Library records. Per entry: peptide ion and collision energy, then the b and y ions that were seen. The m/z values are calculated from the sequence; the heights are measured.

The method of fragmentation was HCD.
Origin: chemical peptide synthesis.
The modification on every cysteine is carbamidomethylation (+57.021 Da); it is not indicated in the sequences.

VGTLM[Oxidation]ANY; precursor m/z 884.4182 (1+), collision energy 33
mz=703.344 rel_int=19 ion=b_7
mz=589.301 rel_int=31 ion=b_6
mz=518.264 rel_int=41 ion=b_5
mz=514.197 rel_int=45 ion=y_4
mz=371.229 rel_int=34 ion=b_4
mz=367.161 rel_int=16 ion=y_3
mz=296.124 rel_int=59 ion=y_2
mz=258.145 rel_int=100 ion=b_3
mz=182.081 rel_int=11 ion=y_1
mz=157.097 rel_int=14 ion=b_2

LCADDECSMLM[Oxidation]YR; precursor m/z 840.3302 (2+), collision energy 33
mz=1566.569 rel_int=3 ion=y_12
mz=1406.538 rel_int=39 ion=y_11
mz=1335.501 rel_int=28 ion=y_10
mz=1220.474 rel_int=22 ion=y_9
mz=1105.448 rel_int=23 ion=y_8
mz=1082.359 rel_int=1 ion=b_9
mz=976.405 rel_int=39 ion=y_7
mz=816.374 rel_int=36 ion=y_6
mz=783.788 rel_int=2 ion=y_12++
mz=729.342 rel_int=17 ion=y_5
mz=704.256 rel_int=3 ion=b_6
mz=598.302 rel_int=29 ion=y_4
mz=575.213 rel_int=5 ion=b_5
mz=488.706 rel_int=1 ion=y_7++
mz=485.218 rel_int=34 ion=y_3
mz=460.186 rel_int=10 ion=b_4
mz=345.159 rel_int=15 ion=b_3
mz=338.182 rel_int=36 ion=y_2
mz=274.122 rel_int=100 ion=b_2
mz=175.119 rel_int=24 ion=y_1

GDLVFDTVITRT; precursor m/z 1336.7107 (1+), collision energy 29
mz=1217.652 rel_int=14 ion=b_11
mz=1164.662 rel_int=85 ion=y_10
mz=1061.551 rel_int=2 ion=b_10
mz=1051.578 rel_int=2 ion=y_9
mz=960.504 rel_int=4 ion=b_9
mz=847.420 rel_int=6 ion=b_8
mz=805.441 rel_int=3 ion=y_7
mz=748.351 rel_int=6 ion=b_7
mz=690.414 rel_int=100 ion=y_6
mz=647.304 rel_int=2 ion=b_6
mz=589.367 rel_int=6 ion=y_5
mz=532.277 rel_int=2 ion=b_5
mz=490.298 rel_int=3 ion=y_4
mz=385.208 rel_int=3 ion=b_4
mz=377.214 rel_int=3 ion=y_3
mz=286.140 rel_int=3 ion=b_3
mz=276.167 rel_int=2 ion=y_2

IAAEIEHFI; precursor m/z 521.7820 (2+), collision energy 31
mz=929.473 rel_int=76 ion=y_8
mz=858.436 rel_int=100 ion=y_7
mz=787.398 rel_int=24 ion=y_6
mz=764.394 rel_int=3 ion=b_7
mz=658.356 rel_int=27 ion=y_5
mz=545.272 rel_int=16 ion=y_4
mz=429.721 rel_int=3 ion=y_7++
mz=416.229 rel_int=38 ion=y_3
mz=385.208 rel_int=8 ion=b_4
mz=279.170 rel_int=6 ion=y_2
mz=256.166 rel_int=18 ion=b_3
mz=185.128 rel_int=95 ion=b_2
mz=132.102 rel_int=11 ion=y_1

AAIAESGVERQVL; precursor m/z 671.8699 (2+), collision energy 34
mz=1200.658 rel_int=11 ion=y_11
mz=1112.569 rel_int=14 ion=b_11
mz=1087.574 rel_int=92 ion=y_10
mz=1016.537 rel_int=74 ion=y_9
mz=984.511 rel_int=11 ion=b_10
mz=887.495 rel_int=100 ion=y_8
mz=800.462 rel_int=52 ion=y_7
mz=743.441 rel_int=13 ion=y_6
mz=644.373 rel_int=21 ion=y_5
mz=600.299 rel_int=2 ion=b_7
mz=543.277 rel_int=2 ion=b_6
mz=515.330 rel_int=15 ion=y_4
mz=456.245 rel_int=5 ion=b_5
mz=327.203 rel_int=18 ion=b_4
mz=256.166 rel_int=67 ion=b_3
mz=231.170 rel_int=5 ion=y_2
mz=143.081 rel_int=15 ion=b_2
mz=132.102 rel_int=5 ion=y_1

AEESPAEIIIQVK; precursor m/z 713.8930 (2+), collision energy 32
mz=1226.699 rel_int=13 ion=y_11
mz=1097.656 rel_int=26 ion=y_10
mz=1010.624 rel_int=76 ion=y_9
mz=940.462 rel_int=3 ion=b_9
mz=913.572 rel_int=21 ion=y_8
mz=842.535 rel_int=21 ion=y_7
mz=827.378 rel_int=3 ion=b_8
mz=713.492 rel_int=24 ion=y_6
mz=600.408 rel_int=31 ion=y_5
mz=585.251 rel_int=2 ion=b_6
mz=549.332 rel_int=8 ion=y_10++
mz=514.214 rel_int=4 ion=b_5
mz=505.816 rel_int=38 ion=y_9++
mz=487.324 rel_int=36 ion=y_4
mz=417.162 rel_int=12 ion=b_4
mz=374.240 rel_int=21 ion=y_3
mz=330.130 rel_int=24 ion=b_3
mz=246.181 rel_int=14 ion=y_2
mz=201.087 rel_int=100 ion=b_2
mz=147.113 rel_int=15 ion=y_1

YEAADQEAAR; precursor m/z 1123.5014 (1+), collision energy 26
mz=949.390 rel_int=4 ion=b_9
mz=878.353 rel_int=4 ion=b_8
mz=831.396 rel_int=36 ion=y_8
mz=807.316 rel_int=4 ion=b_7
mz=760.358 rel_int=2 ion=y_7
mz=689.321 rel_int=4 ion=y_6
mz=678.273 rel_int=2 ion=b_6
mz=574.294 rel_int=100 ion=y_5
mz=446.236 rel_int=4 ion=y_4
mz=435.187 rel_int=1 ion=b_4
mz=364.150 rel_int=2 ion=b_3
mz=317.193 rel_int=17 ion=y_3
mz=246.156 rel_int=1 ion=y_2
mz=175.119 rel_int=12 ion=y_1

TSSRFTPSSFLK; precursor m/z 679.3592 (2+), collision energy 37
mz=1211.605 rel_int=24 ion=b_11
mz=1098.521 rel_int=88 ion=b_10
mz=951.453 rel_int=93 ion=b_9
mz=926.498 rel_int=13 ion=y_8
mz=864.421 rel_int=16 ion=b_8
mz=779.430 rel_int=13 ion=y_7
mz=680.336 rel_int=41 ion=b_6
mz=678.382 rel_int=21 ion=y_6
mz=579.289 rel_int=6 ion=b_5
mz=494.297 rel_int=7 ion=y_4
mz=476.230 rel_int=12 ion=b_9++
mz=432.714 rel_int=4 ion=b_8++
mz=432.220 rel_int=12 ion=b_4
mz=407.265 rel_int=12 ion=y_3
mz=389.198 rel_int=7 ion=b_7++
mz=260.197 rel_int=56 ion=y_2
mz=189.087 rel_int=9 ion=b_2
mz=147.113 rel_int=100 ion=y_1

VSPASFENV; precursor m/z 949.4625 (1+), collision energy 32
mz=832.384 rel_int=7 ion=b_8
mz=763.362 rel_int=100 ion=y_7
mz=718.341 rel_int=21 ion=b_7
mz=595.272 rel_int=9 ion=y_5
mz=589.298 rel_int=11 ion=b_6
mz=508.240 rel_int=8 ion=y_4
mz=442.230 rel_int=9 ion=b_5
mz=361.172 rel_int=5 ion=y_3
mz=355.198 rel_int=15 ion=b_4
mz=232.129 rel_int=30 ion=y_2
mz=187.108 rel_int=12 ion=b_2

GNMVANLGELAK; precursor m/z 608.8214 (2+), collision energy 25
mz=1045.571 rel_int=9 ion=y_10
mz=914.531 rel_int=42 ion=y_9
mz=815.462 rel_int=100 ion=y_8
mz=744.425 rel_int=25 ion=y_7
mz=700.345 rel_int=1 ion=b_7
mz=630.382 rel_int=8 ion=y_6
mz=523.289 rel_int=10 ion=y_10++
mz=517.298 rel_int=20 ion=y_5
mz=473.218 rel_int=3 ion=b_5
mz=460.277 rel_int=3 ion=y_4
mz=457.769 rel_int=1 ion=y_9++
mz=402.181 rel_int=14 ion=b_4
mz=331.234 rel_int=4 ion=y_3
mz=303.112 rel_int=42 ion=b_3
mz=218.150 rel_int=5 ion=y_2
mz=172.072 rel_int=27 ion=b_2
mz=147.113 rel_int=5 ion=y_1

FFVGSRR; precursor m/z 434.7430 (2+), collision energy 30
mz=721.410 rel_int=16 ion=y_6
mz=694.367 rel_int=19 ion=b_6
mz=574.342 rel_int=64 ion=y_5
mz=475.274 rel_int=47 ion=y_4
mz=418.252 rel_int=15 ion=y_3
mz=394.213 rel_int=4 ion=b_3
mz=361.209 rel_int=68 ion=y_6++
mz=295.144 rel_int=83 ion=b_2
mz=287.675 rel_int=40 ion=y_5++
mz=238.140 rel_int=9 ion=y_4++
mz=175.119 rel_int=100 ion=y_1

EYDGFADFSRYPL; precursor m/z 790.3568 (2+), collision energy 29
mz=1351.559 rel_int=19 ion=b_11
mz=1287.600 rel_int=41 ion=y_11
mz=1188.496 rel_int=14 ion=b_10
mz=1172.573 rel_int=32 ion=y_10
mz=1115.552 rel_int=17 ion=y_9
mz=968.484 rel_int=100 ion=y_8
mz=897.446 rel_int=64 ion=y_7
mz=798.294 rel_int=2 ion=b_7
mz=782.420 rel_int=47 ion=y_6
mz=683.267 rel_int=2 ion=b_6
mz=635.351 rel_int=30 ion=y_5
mz=612.230 rel_int=4 ion=b_5
mz=594.751 rel_int=1 ion=b_10++
mz=548.319 rel_int=11 ion=y_4
mz=465.162 rel_int=5 ion=b_4
mz=408.140 rel_int=4 ion=b_3
mz=392.218 rel_int=12 ion=y_3
mz=293.113 rel_int=8 ion=b_2
mz=229.155 rel_int=74 ion=y_2

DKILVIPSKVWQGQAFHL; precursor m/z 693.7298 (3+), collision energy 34
mz=1397.732 rel_int=21 ion=y_12
mz=1300.680 rel_int=5 ion=y_11
mz=1213.648 rel_int=4 ion=y_10
mz=1085.553 rel_int=19 ion=y_9
mz=986.484 rel_int=43 ion=y_8
mz=918.530 rel_int=7 ion=y_16++
mz=861.988 rel_int=12 ion=y_15++
mz=805.446 rel_int=4 ion=y_14++
mz=800.405 rel_int=16 ion=y_7
mz=755.912 rel_int=27 ion=y_13++
mz=699.370 rel_int=100 ion=y_12++
mz=682.450 rel_int=14 ion=b_6
mz=672.346 rel_int=34 ion=y_6
mz=650.844 rel_int=10 ion=y_11++
mz=615.325 rel_int=3 ion=y_5
mz=607.327 rel_int=7 ion=y_10++
mz=569.366 rel_int=22 ion=b_5
mz=487.266 rel_int=12 ion=y_4
mz=470.297 rel_int=27 ion=b_4
mz=416.229 rel_int=13 ion=y_3
mz=357.213 rel_int=75 ion=b_3
mz=269.161 rel_int=65 ion=y_2
mz=244.129 rel_int=78 ion=b_2
mz=132.102 rel_int=9 ion=y_1